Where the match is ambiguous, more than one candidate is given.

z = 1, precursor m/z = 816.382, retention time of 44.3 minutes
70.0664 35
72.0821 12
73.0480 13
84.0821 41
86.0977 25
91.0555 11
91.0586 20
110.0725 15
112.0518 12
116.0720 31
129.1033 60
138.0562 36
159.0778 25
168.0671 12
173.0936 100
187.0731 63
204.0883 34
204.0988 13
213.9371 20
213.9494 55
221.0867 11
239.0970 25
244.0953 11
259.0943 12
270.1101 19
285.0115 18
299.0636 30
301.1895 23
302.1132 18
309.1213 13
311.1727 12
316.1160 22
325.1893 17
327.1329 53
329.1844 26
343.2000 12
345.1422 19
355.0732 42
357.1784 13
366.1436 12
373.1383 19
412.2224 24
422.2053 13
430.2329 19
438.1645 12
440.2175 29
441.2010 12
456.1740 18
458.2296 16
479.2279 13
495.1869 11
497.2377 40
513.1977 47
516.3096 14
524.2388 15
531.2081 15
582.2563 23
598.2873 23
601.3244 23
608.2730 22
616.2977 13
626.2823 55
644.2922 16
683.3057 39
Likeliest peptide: GEEGTGLGP (confident)
PTMs: none
Chemical formula: C33H53N9O15
Monoisotopic mass: 815.3661 Da
Explained intensity: 38%
Backbone bonds with an ion: 7 of 8
Protein match: E3 ubiquitin-protein ligase HECTD1 (HECTD1, Q9ULT8)
Position in protein: 2165-2173
Organism: Homo sapiens
Residues the ladder does not order: G1-E2
Assignments: immonium P (70.0664) | immonium L/I (86.0977) | y1 (116.0720) | a2 (159.0778) | y2 (173.0936) | b2 (187.0731) | b3 (316.1160) | y4-18 (325.1893) | GTGL internal (329.1844) | y4 (343.2000) | a4 (345.1422) | b4 (373.1383) | b5-18 (456.1740) | b6-18 (513.1977) | b6 (531.2081) | a7 (616.2977) | b7-18 (626.2823) | b7 (644.2922) | b8-18 (683.3057)

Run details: Source organism: Homo sapiens. Enzyme: none (no digestion step). MS instrument: Q Exactive HF | fragmentation: HCD.